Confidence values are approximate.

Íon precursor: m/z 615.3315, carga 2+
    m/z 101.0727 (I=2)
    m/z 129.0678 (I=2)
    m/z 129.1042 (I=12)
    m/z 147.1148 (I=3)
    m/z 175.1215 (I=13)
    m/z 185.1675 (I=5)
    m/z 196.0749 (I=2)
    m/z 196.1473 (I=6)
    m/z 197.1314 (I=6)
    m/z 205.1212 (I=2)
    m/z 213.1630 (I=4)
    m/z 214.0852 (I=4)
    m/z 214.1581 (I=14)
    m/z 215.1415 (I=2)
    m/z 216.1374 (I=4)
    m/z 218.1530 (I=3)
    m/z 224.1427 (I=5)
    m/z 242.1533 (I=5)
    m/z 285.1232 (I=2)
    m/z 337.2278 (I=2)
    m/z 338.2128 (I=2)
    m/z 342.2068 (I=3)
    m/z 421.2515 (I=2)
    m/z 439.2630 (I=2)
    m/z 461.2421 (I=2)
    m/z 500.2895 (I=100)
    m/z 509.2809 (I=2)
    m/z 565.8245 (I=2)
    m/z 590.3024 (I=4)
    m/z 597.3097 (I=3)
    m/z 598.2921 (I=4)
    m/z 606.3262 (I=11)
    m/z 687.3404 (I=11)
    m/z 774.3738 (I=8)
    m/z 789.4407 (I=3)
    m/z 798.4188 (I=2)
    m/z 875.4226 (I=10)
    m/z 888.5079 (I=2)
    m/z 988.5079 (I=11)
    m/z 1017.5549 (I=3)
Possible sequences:
  QILTSPENEAK, firm
PTMs: none
Precursor error: +15.0 ppm
Matched intensity: 36%
Bond coverage: 7 of 10
Taxon: Carnobacterium divergens
Residues the ladder does not order: Q1-I2, P6-E7, N8-E9
Peak identities:
    m/z 101.0727 (I=2) [a1]
    m/z 129.0678 (I=2) [?]
    m/z 129.1042 (I=12) [y1-H2O]
    m/z 147.1148 (I=3) [y1]
    m/z 175.1215 (I=13) [?]
    m/z 185.1675 (I=5) [?]
    m/z 196.0749 (I=2) [?]
    m/z 196.1473 (I=6) [?]
    m/z 197.1314 (I=6) [?]
    m/z 205.1212 (I=2) [?]
    m/z 213.1630 (I=4) [?]
    m/z 214.0852 (I=4) [?]
    m/z 214.1581 (I=14) [a2]
    m/z 215.1415 (I=2) [?]
    m/z 216.1374 (I=4) [?]
    m/z 218.1530 (I=3) [y2]
    m/z 224.1427 (I=5) [b2-H2O]
    m/z 242.1533 (I=5) [b2]
    m/z 285.1232 (I=2) [?]
    m/z 337.2278 (I=2) [b3-H2O]
    m/z 338.2128 (I=2) [b3-NH3]
    m/z 342.2068 (I=3) [?]
    m/z 421.2515 (I=2) [?]
    m/z 439.2630 (I=2) [b4-NH3]
    m/z 461.2421 (I=2) [y4]
    m/z 500.2895 (I=100) [?]
    m/z 509.2809 (I=2) [?]
    m/z 565.8245 (I=2) [?]
    m/z 590.3024 (I=4) [?]
    m/z 597.3097 (I=3) [?]
    m/z 598.2921 (I=4) [?]
    m/z 606.3262 (I=11) [parent-H2O 2+]
    m/z 687.3404 (I=11) [y6]
    m/z 774.3738 (I=8) [y7]
    m/z 789.4407 (I=3) [?]
    m/z 798.4188 (I=2) [?]
    m/z 875.4226 (I=10) [y8]
    m/z 888.5079 (I=2) [?]
    m/z 988.5079 (I=11) [y9]
    m/z 1017.5549 (I=3) [?]

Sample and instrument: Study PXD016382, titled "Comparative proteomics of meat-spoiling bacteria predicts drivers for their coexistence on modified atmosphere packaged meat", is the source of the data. Recorded for this sample: material: bacterial cells; medium: meat simulation medium; time: exponential growth phase. Enzymatic digestion was performed using trypsin. Instrument: Q Exactive HF-X; fragmentation: HCD.